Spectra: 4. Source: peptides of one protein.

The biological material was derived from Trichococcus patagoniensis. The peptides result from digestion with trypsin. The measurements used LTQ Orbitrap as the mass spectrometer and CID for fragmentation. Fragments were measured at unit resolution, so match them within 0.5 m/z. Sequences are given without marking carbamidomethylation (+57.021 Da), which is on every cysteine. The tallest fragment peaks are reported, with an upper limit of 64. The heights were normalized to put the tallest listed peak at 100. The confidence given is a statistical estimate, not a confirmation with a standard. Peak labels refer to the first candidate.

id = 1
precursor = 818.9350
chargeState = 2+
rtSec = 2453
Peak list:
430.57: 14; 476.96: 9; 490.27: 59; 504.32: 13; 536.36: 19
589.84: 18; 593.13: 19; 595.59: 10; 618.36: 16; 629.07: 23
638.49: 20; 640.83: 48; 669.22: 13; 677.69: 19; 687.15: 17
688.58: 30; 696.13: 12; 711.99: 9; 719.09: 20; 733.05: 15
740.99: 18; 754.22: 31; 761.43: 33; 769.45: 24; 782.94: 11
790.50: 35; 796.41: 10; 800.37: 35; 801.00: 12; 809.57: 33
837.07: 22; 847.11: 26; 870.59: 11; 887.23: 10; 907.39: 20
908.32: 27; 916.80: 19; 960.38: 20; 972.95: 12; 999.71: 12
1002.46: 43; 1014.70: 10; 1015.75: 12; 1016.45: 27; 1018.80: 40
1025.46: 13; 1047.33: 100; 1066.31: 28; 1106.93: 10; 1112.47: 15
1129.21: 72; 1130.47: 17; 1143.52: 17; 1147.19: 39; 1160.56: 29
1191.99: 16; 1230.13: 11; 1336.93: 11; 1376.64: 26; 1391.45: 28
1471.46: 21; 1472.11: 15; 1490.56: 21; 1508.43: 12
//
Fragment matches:
ion	m/z
b(4)	476.96
y(4)	490.27
y(5)	618.36
y(6)	733.05
b(7)	790.50
parent-H2O++	809.57
y(7)	847.11
b(8)-NH3	887.23
y(8)	960.38
y(9)	1047.33
y(10)-NH3	1143.52
b(10)	1147.19
y(10)	1160.56
y(12)	1376.64
b(12)	1391.45
b(13)	1490.56
Interpretation: FLSEISLNDQPFVK (confidence 99%)

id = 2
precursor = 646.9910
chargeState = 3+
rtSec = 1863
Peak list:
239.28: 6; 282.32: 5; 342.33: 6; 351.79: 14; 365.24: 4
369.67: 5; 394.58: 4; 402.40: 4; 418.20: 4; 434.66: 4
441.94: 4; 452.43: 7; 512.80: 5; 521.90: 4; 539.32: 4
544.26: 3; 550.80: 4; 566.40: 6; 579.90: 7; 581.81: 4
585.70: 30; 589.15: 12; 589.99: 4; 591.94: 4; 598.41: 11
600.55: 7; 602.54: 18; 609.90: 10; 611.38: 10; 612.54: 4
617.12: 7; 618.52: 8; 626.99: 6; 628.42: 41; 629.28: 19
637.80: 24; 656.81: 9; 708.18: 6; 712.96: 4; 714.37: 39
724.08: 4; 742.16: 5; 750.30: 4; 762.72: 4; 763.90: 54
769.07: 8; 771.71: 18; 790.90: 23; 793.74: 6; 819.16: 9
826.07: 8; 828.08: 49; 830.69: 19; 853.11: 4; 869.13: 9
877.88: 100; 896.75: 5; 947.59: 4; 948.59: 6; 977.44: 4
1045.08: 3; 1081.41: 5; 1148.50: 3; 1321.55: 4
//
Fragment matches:
ion	m/z
y(4)	566.40
y(15)+++	585.70
b(11)++	602.54
y(10)++	628.42
b(12)++	637.80
y(11)++	656.81
y(12)++	714.37
y(13)++	763.90
y(14)++	828.08
y(15)-H2O++	869.13
y(15)++	877.88
Interpretation: ALVEVDGDM[Oxidation]EKAVDYLR (confidence 99%)

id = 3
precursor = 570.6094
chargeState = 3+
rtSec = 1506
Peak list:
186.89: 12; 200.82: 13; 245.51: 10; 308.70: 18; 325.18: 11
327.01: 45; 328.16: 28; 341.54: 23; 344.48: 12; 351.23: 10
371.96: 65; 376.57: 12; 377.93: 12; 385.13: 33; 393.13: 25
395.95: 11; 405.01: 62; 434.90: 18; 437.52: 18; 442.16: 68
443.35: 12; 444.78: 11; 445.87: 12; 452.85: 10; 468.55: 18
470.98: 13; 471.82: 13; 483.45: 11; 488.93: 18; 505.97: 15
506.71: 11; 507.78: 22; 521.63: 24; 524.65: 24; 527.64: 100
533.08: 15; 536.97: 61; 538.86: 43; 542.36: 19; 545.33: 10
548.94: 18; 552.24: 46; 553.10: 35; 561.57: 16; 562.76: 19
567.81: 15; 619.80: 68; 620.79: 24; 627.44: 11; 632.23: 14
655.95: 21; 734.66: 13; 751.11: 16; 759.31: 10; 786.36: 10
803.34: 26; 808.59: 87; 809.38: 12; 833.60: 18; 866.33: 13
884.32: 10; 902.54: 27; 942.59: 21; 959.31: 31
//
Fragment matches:
ion	m/z
y(7)++	405.01
y(14)+++	527.64
b(10)-H2O++	536.97
b(5)-H2O	627.44
y(13)++	734.66
b(7)	803.34
y(7)	808.59
b(8)	902.54
b(9)	959.31
Interpretation: ELRDMTGVGMMDAKR (confidence 98%)

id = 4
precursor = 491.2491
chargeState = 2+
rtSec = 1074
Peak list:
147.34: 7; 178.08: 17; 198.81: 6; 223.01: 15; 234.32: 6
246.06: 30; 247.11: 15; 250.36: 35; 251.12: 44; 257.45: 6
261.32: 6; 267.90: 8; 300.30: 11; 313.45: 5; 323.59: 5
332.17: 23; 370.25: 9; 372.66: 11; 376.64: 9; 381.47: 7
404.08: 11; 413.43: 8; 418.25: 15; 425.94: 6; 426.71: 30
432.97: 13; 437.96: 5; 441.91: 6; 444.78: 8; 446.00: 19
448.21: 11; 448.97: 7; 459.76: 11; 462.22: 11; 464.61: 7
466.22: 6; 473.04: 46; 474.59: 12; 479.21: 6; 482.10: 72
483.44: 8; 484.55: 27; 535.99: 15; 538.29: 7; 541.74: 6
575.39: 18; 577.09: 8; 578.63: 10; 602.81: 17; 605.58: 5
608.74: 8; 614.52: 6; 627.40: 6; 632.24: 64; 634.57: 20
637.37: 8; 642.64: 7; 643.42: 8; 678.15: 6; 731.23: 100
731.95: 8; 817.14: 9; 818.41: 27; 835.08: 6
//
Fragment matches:
ion	m/z
a(2)	223.01
b(2)	251.12
b(3)-H2O	332.17
y(4)	446.00
parent-H2O++	482.10
b(5)	535.99
y(5)	575.39
y(6)	632.24
y(7)	731.23
y(8)	818.41
Interpretation: YSVGEGIEK (confidence 99%)

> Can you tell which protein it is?
Elongation factor Ts (tsf, A0A2T5IK99).

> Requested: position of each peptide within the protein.
ELRDMTGVGMMDAKR (11-25), ALVEVDGDMEKAVDYLR (26-42), FLSEISLNDQPFVK (234-247), YSVGEGIEK (270-278).

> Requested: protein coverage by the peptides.
55 of 293 residues, which is 19%.